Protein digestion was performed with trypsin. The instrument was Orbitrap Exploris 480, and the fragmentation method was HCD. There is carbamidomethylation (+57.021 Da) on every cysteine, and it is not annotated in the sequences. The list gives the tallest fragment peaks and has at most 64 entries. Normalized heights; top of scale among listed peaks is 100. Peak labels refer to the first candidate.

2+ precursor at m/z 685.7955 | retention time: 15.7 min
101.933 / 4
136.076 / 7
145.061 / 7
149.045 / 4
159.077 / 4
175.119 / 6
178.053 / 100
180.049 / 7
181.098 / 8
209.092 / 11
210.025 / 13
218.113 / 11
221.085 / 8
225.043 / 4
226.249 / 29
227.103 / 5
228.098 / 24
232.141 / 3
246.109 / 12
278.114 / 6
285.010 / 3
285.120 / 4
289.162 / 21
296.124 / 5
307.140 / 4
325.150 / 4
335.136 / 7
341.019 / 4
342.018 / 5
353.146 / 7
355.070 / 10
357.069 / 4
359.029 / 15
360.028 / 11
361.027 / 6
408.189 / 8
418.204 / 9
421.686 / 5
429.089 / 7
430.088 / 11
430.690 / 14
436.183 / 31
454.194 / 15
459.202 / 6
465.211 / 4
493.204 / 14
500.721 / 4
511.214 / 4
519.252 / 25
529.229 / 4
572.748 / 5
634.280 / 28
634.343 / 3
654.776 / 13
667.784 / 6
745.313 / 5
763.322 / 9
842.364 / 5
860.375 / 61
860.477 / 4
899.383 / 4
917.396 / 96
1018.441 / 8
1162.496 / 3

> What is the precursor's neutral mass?
Taking the proton mass 1.00728 off the m/z and then multiplying by 2 gives 1369.576 Da.

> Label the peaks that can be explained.
* 175.12 = y1
* 232.14 = y2
* 289.16 = y3
* 418.20 = y4
* 519.25 = y5
* 634.28 = y6
* 763.32 = y7
* 860.38 = y8
* 430.69 = y8^2+
* 917.40 = y9
* 459.20 = y9^2+
* 1018.44 = y10
* 1162.50 = y12
* 209.09 = b2
* 296.12 = b3
* 353.15 = b4
* 454.19 = b5
* 511.21 = b6
* 745.31 = y7-H2O
* 842.36 = y8-H2O
* 421.69 = y8-H2O^2+
* 899.38 = y9-H2O
* 500.72 = y10-H2O^2+
* 529.23 = y11-H2O^2+
* 572.75 = y12-H2O^2+
* 278.11 = b3-H2O
* 335.14 = b4-H2O
* 436.18 = b5-H2O
* 493.20 = b6-H2O
* 181.10 = a2
* 325.15 = a4
* 145.06 = internal-SG
* 159.08 = internal-GT
* 227.10 = internal-PE
* 228.10 = internal-SGT-H2O
* 246.11 = internal-SGT

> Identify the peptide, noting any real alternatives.
[Gln->pyro-Glu]-QPSGTGPEDTEGGR
Reliability: very strong, 99%

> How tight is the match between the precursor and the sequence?
Against the calculated m/z of 685.7946, the error is +1.3 ppm.

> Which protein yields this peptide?
Microtubule-associated protein tau (MAPT, P10636), residues 169 to 182.

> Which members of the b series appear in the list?
b2, b3, b4, b5 and b6.